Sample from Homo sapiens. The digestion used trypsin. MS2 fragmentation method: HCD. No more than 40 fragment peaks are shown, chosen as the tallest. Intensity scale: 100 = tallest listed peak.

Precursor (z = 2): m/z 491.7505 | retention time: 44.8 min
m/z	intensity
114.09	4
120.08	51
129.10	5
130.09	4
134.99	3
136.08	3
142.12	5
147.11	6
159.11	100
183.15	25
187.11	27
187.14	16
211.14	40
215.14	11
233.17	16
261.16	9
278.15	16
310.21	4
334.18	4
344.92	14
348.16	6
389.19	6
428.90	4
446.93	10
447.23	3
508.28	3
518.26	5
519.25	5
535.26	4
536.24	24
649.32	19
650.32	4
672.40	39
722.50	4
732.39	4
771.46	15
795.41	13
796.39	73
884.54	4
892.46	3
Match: SVFLEQ[Deamidated]MK [confident, 99%]
Modified residues: deamidation on Q6; Chemical formula: C44H71N9O14S; Monoisotopic mass: 981.4841 Da; Matched intensity: 59%; From protein: eIF5-mimic protein 2 (BZW1, Q7L1Q6); Residues: 391-398; Taxon: Homo sapiens; Measured neutral mass: 981.486 Da; Order not shown by the fragments: S1-V2, E5-Q6
Identified fragments: {"159.11": "a2", "796.39": "y6", "120.08": "imm. F", "187.11": "b2", "536.24": "y4", "649.32": "y5", "233.17": "FL-CO internal", "278.15": "y2", "261.16": "FL internal", "147.11": "y1", "389.19": "y3-H2O", "129.10": "y1-H2O", "130.09": "y1-NH3", "334.18": "b3"}